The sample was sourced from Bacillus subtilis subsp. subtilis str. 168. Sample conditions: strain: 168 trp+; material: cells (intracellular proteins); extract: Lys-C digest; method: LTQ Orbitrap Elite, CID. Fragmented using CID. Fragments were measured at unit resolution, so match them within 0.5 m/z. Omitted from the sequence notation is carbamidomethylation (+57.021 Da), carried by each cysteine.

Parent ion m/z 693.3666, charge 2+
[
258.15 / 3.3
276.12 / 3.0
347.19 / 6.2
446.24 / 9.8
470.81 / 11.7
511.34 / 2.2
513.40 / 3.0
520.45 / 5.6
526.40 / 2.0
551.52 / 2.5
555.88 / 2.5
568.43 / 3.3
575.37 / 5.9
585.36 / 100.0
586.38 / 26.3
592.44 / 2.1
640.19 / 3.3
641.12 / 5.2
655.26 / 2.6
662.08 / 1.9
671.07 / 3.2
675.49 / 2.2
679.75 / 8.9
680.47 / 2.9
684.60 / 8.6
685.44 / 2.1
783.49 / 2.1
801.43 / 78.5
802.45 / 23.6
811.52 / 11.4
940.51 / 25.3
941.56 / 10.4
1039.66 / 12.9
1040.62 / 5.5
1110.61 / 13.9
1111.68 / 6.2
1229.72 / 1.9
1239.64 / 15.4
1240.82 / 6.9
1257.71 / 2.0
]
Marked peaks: 276.12 (y(2) +EK), 347.19 (y(3) +A), 446.24 (y(4) +V), 575.37 (y(5) +E), 801.43 (y(7) +PE), 1229.72 (y(11)), 585.36 (b(5)), 811.52 (b(7) +PE), 940.51 (b(8) +E), 470.81 (b(8)(2+)), 1039.66 (b(9) +V), 520.45 (b(9)(2+)), 1110.61 (b(10) +A), 555.88 (b(10)(2+)), 1239.64 (b(11) +E), 258.15 (y(2)-H2O), 568.43 (b(5)-NH3), 684.60 (precursor-H2O(2+)), 586.38 (b(5) isotope), 802.45 (y(7) isotope), 941.56 (b(8) isotope), 1040.62 (b(9) isotope), 1111.68 (b(10) isotope), 1240.82 (b(11) isotope)
Peptide call: RITVDPEEVAEK
Posterior probability: 0.99
Other possibilities: nothing close
Molecular formula: C59H100N16O22
Calculated mass: 1384.7198 Da
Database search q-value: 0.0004
Protein: Bifunctional malic/malolactic enzyme (ytsJ, O34962)
Protein positions: 390-401
Specificity: one end was not made by the enzyme
Residues whose order the peaks leave open: I2-D5, P6-E7